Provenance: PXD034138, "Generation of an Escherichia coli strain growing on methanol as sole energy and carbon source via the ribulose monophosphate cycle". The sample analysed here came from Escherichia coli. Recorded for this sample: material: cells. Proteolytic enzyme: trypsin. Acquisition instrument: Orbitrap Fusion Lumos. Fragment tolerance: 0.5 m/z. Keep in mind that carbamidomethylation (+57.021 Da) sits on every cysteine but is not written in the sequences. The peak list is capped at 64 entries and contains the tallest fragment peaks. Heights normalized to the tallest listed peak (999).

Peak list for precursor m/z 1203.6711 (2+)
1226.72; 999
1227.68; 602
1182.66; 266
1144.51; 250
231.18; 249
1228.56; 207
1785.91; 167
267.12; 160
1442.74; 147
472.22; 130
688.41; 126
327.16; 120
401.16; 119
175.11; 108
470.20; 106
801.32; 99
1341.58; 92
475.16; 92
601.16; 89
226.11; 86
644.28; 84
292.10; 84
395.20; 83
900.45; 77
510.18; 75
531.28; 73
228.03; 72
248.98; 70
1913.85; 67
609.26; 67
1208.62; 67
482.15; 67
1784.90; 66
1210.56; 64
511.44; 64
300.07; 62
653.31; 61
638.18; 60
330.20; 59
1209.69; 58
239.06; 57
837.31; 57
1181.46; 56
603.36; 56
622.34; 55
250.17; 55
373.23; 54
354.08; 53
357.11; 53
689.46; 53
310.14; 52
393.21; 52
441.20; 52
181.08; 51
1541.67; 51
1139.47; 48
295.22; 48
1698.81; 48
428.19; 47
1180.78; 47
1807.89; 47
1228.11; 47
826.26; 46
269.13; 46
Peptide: VKKHESGVVTDPQTVLPTTTLR
Confidence: near certain, 99%
Other possibilities: none in contention
Modifications: none; Calculated mass: 2405.3278 Da; Intensity explained: 43%; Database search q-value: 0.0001; Organism: Escherichia coli; Precursor neutral mass: 2405.328 Da; Residues the ladder does not order: V1-K2, K3-H4, S6-V8, P12-T14, P17-L21
Fragment ions:
| m/z | ion |
|---|---|
| 175.11 | y1+ |
| 228.03 | b2+ |
| 472.22 | y4-H2O+ |
| 475.16 | b4-H2O+ |
| 622.34 | b5+ |
| 688.41 | y6+ |
| 689.46 | y6+ M+1 |
| 801.32 | y7+ |
| 900.45 | y8+ |
| 1180.78 | b11+ |
| 1208.62 | y11-H2O+ |
| 1226.72 | y11+ |
| 1227.68 | y11+ M+1 |
| 1341.58 | y12+ |
| 1442.74 | y13+ |
| 1541.67 | y14+ |
| 1784.90 | y17+ |
| 1913.85 | y18+ |